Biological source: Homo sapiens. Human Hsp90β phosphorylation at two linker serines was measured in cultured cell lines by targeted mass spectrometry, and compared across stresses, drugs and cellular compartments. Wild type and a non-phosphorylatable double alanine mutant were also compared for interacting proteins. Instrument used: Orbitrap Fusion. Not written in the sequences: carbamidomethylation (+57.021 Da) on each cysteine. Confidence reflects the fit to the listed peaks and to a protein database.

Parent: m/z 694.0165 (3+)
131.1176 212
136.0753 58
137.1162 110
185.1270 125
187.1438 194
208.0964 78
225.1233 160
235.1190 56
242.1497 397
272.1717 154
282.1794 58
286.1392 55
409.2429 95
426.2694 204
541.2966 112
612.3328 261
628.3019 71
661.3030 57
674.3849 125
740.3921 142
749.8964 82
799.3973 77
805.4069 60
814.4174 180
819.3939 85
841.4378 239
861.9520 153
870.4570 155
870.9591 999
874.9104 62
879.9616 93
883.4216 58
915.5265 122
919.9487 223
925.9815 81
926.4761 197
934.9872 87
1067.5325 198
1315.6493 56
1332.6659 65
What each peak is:
ion	m/z
y1	185.13
b2-NH3	225.12
b2	242.15
y3-NH3	409.24
y3	426.27
y4	541.30
y5	612.33
y6	740.39
y13-H3PO4^2	749.90
y14-H3PO4^2	814.42
y7	841.44
y15-H3PO4^2	870.96
b8-H3PO4	915.53
y15^2	919.95
y16-H3PO4^2	934.99
y9	1067.53
y12-H3PO4	1332.67
Top candidate: LQLER(+10.01)PVS(+79.97)PETQADLQR(+10.01) 0.99
Molecular formula: C72[13C]12H143N18[15N]8O32P
Error: +0.6 ppm
Share of listed intensity explained: 62%
Taxon: Homo sapiens
Residues the ladder does not order: L1-Q2, L3-S8, P9-E10, L15-Q16